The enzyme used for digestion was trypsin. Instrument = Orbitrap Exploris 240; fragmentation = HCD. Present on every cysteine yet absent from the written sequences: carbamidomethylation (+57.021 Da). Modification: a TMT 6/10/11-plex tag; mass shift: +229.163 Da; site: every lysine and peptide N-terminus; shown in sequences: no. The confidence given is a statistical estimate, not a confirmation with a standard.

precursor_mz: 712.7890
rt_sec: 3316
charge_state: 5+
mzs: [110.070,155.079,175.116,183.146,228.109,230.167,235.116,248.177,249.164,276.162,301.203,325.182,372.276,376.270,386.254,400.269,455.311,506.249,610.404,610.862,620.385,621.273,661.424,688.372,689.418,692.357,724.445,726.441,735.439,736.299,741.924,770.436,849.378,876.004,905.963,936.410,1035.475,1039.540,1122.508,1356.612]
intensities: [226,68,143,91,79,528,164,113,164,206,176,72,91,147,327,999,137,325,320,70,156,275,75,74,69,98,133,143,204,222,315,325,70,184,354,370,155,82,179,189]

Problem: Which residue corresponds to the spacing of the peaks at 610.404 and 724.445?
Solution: Peak-to-peak difference 114.041; matches asparagine (N), residue mass 114.043.

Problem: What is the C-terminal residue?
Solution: That is arginine (R).

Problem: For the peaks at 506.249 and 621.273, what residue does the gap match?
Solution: Taking the difference yields 115.024, in agreement with aspartate (D), residue mass 115.027.

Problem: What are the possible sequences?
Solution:
1. AVPLNASKQDGPLPKPHSVSLN(deam)DTETR [99%]

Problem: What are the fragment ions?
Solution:
| m/z | ion |
|---|---|
| 400.269 | b2 |
| 230.167 | tag ion |
| 936.410 | y8 |
| 905.963 | y14 2+ |
| 770.436 | b11 2+ |
| 506.249 | y4 |
| 610.404 | b4 |
| 741.924 | b10 2+ |
| 621.273 | y5 |
| 110.070 | imm(H) |
| 736.299 | y6 |
| 276.162 | y2 |
| 735.439 | b15 3+ |
| 1356.612 | y12 |
| 1122.508 | y10 |
| 301.203 | b1 |
| 235.116 | internal-PH |
| 620.385 | b8 2+ |
| 1035.475 | y9 |
| 175.116 | y1 |
| 455.311 | internal-PK |
| 724.445 | b5 |
| 372.276 | a2 |
| 1039.540 | y17 2+ |
| 688.372 | internal-SKQD |
| 325.182 | internal-PLN |
| 849.378 | y7 |
| 689.418 | internal-PKPH |
| 155.079 | internal-GP |

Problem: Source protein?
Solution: Vesicle-associated membrane protein-associated protein A (Vapa, Q9WV55), residues 147 to 173.

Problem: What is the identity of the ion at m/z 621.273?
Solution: The peak at m/z 621.273 comes from y5, that is, the last 5 residues (DTETR), charge 1+.

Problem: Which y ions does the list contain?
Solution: y1, y2, y4, y5, y6, y7, y8, y9, y10, y12, y14 and y17.

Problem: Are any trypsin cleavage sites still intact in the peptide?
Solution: 1 found, after K8.